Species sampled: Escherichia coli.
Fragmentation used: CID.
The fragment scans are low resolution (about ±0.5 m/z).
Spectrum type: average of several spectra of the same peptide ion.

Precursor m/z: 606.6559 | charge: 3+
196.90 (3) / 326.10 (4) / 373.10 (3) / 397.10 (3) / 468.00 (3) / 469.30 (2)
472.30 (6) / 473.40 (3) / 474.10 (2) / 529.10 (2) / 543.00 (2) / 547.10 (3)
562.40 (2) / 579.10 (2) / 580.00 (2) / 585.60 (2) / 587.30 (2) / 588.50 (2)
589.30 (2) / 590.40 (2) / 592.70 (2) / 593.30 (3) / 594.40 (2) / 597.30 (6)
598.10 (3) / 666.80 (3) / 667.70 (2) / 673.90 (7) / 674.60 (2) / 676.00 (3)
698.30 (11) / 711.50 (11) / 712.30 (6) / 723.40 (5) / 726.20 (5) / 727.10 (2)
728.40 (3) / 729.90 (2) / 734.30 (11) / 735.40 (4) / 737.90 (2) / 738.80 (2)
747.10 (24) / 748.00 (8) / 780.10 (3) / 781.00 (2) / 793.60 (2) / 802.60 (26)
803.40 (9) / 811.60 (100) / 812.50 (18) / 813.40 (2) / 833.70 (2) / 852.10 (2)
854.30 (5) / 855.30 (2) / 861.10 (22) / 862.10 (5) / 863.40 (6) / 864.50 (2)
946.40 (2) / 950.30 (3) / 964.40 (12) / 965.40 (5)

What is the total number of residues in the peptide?
Its length is 16 residues.

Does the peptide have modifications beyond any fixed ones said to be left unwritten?
No modifications to list.

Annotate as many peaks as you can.
326.10: b3; 373.10: y3; 397.10: b4; 472.30: y4; 587.30: y5; 597.30: b6; 673.90: b12^2+; 698.30: a7; 711.50: y12^2+; 723.40: b13^2+; 726.20: b7; 727.10: b7 isotope; 734.30: y6; 735.40: y6 isotope; 747.10: y13^2+; 802.60: y14-H2O^2+; 811.60: y14^2+; 854.30: b8; 855.30: b8 isotope; 861.10: y15^2+; 863.40: y7; 864.50: y7 isotope; 964.40: y8; 965.40: y8 isotope

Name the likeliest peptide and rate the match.
PVEAAEEKTEFDVILK
Estimated confidence: 99%
Other possibilities: none close

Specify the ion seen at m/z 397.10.
m/z 397.10 is identified as b4, representing the first 4 residues (PVEA), charge 1+.

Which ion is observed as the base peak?
m/z 811.60 is y14^2+: the last 14 residues (EAAEEKTEFDVILK), charge 2+.

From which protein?
Large ribosomal subunit protein bL12 (rplL, P0A7K2), residues 45 to 60.

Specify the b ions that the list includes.
b3, b4, b6, b7, b8, b12 and b13.